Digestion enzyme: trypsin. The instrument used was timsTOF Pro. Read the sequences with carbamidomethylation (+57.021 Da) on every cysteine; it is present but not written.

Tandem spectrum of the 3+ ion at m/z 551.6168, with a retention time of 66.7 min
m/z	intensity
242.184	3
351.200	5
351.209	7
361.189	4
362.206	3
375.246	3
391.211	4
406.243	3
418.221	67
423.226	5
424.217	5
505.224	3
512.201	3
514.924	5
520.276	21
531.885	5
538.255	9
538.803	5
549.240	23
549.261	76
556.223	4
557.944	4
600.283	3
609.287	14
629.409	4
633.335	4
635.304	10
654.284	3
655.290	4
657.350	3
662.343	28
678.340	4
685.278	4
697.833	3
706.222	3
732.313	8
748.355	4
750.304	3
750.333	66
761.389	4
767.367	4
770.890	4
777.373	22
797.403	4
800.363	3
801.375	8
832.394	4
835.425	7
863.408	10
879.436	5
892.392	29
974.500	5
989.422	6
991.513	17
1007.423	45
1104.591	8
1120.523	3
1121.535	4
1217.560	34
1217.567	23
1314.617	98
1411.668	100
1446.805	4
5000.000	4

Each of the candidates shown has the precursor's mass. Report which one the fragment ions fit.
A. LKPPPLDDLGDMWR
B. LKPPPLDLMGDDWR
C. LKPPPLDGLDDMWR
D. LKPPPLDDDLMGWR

D
In terms of matched b and y ions, the counts are 9 for A, 8 for B, 8 for C and 14 for D.

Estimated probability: 90%
Ion assignments:
242.184 → b2
418.221 → y3
423.226 → int(PPLD)
520.276 → int(PPPLD)
549.261 → y4
556.223 → int(PLDDD)
600.283 → y10-18^2+
609.287 → y10^2+
629.409 → b6-17
635.304 → int(PPPLDD)
662.343 → y5
697.833 → y12-17^2+
761.389 → y13-18^2+
777.373 → y6
892.392 → y7
974.500 → b9-17
989.422 → y8-18
991.513 → b9
1007.423 → y8
1104.591 → b10
1120.523 → y9
1121.535 → y9 iso1
1217.560 → y10
1314.617 → y11
1411.668 → y12